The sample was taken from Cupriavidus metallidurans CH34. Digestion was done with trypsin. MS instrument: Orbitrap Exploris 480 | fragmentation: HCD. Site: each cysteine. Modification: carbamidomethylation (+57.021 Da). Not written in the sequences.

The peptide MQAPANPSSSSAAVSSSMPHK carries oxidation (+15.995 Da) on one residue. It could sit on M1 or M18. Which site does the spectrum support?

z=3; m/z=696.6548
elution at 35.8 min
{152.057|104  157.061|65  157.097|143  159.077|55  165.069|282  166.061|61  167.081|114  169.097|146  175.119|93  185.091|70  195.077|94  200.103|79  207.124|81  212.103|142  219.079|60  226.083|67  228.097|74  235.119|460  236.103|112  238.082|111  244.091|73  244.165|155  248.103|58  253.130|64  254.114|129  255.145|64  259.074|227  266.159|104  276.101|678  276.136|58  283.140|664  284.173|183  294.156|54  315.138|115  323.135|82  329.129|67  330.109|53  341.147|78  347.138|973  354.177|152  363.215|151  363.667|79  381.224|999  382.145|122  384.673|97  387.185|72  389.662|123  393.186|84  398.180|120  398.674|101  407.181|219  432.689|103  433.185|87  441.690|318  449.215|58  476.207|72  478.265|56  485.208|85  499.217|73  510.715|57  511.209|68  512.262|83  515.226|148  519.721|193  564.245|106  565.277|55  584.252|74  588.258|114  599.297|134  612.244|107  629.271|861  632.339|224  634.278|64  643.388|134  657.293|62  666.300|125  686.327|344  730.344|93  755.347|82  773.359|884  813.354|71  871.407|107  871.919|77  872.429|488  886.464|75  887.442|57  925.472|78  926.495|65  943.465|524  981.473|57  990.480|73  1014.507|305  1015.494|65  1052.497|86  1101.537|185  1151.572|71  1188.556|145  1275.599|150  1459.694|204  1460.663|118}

M1 fits b3 at 347.138, b6 at 629.271 and y7 at 773.359; the alternative, M18, fails to. Site assignment: M1 (M(+15.99)QAPANPSSSSAAVSSSMPHK).

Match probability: 0.99
Assignments:
m/z 284.173: y2 +HK
m/z 381.224: y3 +P
m/z 512.262: y4 +M
m/z 599.297: y5 +S
m/z 686.327: y6 +S
m/z 773.359: y7 +S
m/z 387.185: y7++
m/z 872.429: y8 +V
m/z 943.465: y9 +A
m/z 1014.507: y10 +A
m/z 1101.537: y11 +S
m/z 1188.556: y12 +S
m/z 1275.599: y13 +S
m/z 1459.694: y15 +PS
m/z 730.344: y15++
m/z 871.407: y18++ +PAN
m/z 276.101: b2 +M(+15.99)Q
m/z 347.138: b3 +A
m/z 515.226: b5 +PA
m/z 629.271: b6 +N
m/z 813.354: b8 +PS
m/z 266.159: y2-H2O
m/z 363.215: y3-H2O
m/z 755.347: y7-H2O
m/z 212.103: b2-CH4SO
m/z 259.074: b2-NH3
m/z 283.140: b3-CH4SO
m/z 329.129: b3-H2O
m/z 330.109: b3-NH3
m/z 612.244: b6-NH3
m/z 248.103: a2
m/z 157.097: PS-CO internal
m/z 159.077: SA internal
m/z 167.081: PS-H2O internal
m/z 169.097: AP internal
m/z 185.091: PS internal
m/z 200.103: QA internal
m/z 207.124: PH-CO internal
m/z 219.079: SM internal
m/z 235.119: PH internal
m/z 354.177: APAN internal